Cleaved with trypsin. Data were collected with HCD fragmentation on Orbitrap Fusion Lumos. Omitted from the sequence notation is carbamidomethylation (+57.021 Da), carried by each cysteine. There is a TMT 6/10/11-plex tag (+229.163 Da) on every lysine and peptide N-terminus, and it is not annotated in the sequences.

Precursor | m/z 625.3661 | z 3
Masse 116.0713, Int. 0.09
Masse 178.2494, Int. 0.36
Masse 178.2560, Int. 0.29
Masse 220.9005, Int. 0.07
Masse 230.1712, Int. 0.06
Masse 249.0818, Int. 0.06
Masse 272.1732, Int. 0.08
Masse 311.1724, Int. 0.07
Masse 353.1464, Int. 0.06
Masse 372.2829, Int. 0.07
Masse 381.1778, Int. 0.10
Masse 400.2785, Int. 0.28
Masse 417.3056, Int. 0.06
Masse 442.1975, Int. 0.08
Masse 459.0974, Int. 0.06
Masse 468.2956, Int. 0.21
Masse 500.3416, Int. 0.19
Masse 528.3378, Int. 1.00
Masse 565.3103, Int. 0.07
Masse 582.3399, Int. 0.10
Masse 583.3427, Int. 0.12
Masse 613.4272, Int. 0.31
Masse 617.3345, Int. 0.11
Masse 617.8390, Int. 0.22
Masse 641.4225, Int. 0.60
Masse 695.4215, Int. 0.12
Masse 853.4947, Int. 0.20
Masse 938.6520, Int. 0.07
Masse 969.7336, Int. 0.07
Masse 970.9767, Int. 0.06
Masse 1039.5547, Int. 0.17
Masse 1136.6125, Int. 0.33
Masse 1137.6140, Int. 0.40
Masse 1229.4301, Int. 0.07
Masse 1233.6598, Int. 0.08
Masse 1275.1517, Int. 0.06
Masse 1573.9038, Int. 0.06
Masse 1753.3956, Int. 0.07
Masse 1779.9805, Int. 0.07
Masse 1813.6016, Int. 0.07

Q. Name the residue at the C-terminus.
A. Arginine (R)

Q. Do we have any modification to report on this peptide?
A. No.

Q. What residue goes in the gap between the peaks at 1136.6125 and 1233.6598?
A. That is a gap of 97.0473, so it matches proline (P) (residue mass 97.0528).

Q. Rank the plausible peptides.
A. GLQIPPGESAINPVPR (high, 99%)

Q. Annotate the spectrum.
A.
272.1732: y(2)
468.2956: y(4)
582.3399: y(5)
695.4215: y(6)
853.4947: y(8)
1039.5547: y(10)
1136.6125: y(11)
1233.6598: y(12)
617.3345: y(12) 2+
400.2785: b(2)
528.3378: b(3)
641.4225: b(4)
565.3103: y(5)-NH3
372.2829: a(2)
500.3416: a(3)
613.4272: a(4)
311.1724: int. NPV
381.1778: int. PPGE
442.1975: int. PGESA
230.1712: tag ion
1137.6140: y(11) isotope

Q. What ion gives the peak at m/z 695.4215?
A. m/z 695.4215 is due to y(6), that is, the last 6 residues (INPVPR), charge 1+.

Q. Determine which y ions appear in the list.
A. y2, y4, y5, y6, y8, y10, y11 and y12.

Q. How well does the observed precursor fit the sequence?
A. Referenced to the computed m/z of 625.3614, the error is +7.5 ppm.